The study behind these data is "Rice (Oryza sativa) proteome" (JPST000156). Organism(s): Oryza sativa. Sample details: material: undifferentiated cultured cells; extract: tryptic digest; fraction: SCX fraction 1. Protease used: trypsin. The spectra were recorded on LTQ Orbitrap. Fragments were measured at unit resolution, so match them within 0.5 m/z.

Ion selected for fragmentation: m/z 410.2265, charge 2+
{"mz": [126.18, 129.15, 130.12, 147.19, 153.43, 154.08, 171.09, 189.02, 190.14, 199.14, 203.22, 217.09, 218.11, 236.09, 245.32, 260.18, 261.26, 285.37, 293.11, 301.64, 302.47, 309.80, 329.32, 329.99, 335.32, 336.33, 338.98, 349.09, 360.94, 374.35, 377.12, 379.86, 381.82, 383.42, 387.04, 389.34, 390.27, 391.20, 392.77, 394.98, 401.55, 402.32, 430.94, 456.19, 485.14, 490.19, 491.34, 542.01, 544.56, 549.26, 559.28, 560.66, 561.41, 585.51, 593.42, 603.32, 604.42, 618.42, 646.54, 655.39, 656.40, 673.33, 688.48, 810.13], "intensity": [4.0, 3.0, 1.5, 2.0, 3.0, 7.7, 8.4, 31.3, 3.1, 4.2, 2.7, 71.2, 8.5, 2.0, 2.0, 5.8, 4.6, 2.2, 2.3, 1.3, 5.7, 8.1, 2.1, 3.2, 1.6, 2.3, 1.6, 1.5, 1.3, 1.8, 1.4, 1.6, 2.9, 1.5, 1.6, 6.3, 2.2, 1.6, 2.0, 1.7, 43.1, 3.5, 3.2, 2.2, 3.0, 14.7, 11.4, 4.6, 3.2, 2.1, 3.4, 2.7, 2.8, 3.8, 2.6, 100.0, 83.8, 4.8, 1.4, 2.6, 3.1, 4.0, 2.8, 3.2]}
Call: SELTELK
Conf.: firm
Competing matches: none
Modified residues: none | Precursor error: -0.1 ppm | Bond coverage: 5 of 6 | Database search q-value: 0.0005
Peak identities: 129.15 (y1-H2O) | 147.19 (y1) | 189.02 (a2) | 199.14 (b2-H2O) | 217.09 (b2) | 260.18 (y2) | 389.34 (y3) | 390.27 (y3 13C) | 401.55 (prec-H2O++) | 490.19 (y4) | 603.32 (y5) | 655.39 (b6-H2O) | 673.33 (b6)